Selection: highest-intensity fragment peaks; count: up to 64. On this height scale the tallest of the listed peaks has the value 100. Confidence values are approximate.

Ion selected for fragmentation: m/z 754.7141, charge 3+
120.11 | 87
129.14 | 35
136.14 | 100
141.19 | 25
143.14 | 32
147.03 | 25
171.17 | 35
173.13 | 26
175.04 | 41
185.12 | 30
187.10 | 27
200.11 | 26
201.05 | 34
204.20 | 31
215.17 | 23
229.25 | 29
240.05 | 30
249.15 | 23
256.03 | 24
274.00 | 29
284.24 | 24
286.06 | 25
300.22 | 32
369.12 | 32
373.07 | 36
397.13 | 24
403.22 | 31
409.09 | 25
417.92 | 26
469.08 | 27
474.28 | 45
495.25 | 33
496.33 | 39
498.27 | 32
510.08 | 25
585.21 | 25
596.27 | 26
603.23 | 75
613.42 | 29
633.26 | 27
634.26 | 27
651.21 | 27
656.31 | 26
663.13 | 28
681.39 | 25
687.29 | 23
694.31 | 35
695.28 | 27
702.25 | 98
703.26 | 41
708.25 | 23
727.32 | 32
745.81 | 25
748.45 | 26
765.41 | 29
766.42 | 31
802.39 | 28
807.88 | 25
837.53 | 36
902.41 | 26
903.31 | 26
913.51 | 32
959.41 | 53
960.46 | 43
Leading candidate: GTDYTIGYFTALGTVVEAIDR, near certain, 99%
Molecular formula: C102H156N24O34
Precursor mass error: -0.5 ppm
Matched intensity: 38%
Backbone bonds with an ion: 11 of 20
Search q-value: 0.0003
Observed mass: 2261.120 Da
Order not shown by the fragments: G1-D3, T5-I6, Y8-L12, T14-V15, I19-D20
Identified fragments:
136.14  immonium Y
702.25  y6+
120.11  immonium F
603.23  y5+
959.41  y9+
474.28  y4+
703.26  y6+ iso1
175.04  y1+
913.51  y17++
403.22  y3+
274.00  b3+
651.21  b6+
633.26  b6-H2O+
902.41  y8+
409.09  a4+
585.21  y5-H2O+
256.03  b3-H2O+
708.25  b7+

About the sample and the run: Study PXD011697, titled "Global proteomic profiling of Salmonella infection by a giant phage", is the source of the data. Sample: Salmonella phage SPN3US. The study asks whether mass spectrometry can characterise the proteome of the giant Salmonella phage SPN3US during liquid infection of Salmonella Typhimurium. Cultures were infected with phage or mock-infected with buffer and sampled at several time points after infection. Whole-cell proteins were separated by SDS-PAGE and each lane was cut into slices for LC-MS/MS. The sample: material: cells; medium: M9CA medium with glucose. Proteins were digested with trypsin. Source instrument: Orbitrap Fusion Lumos. Fragment m/z values are accurate only to about 0.5.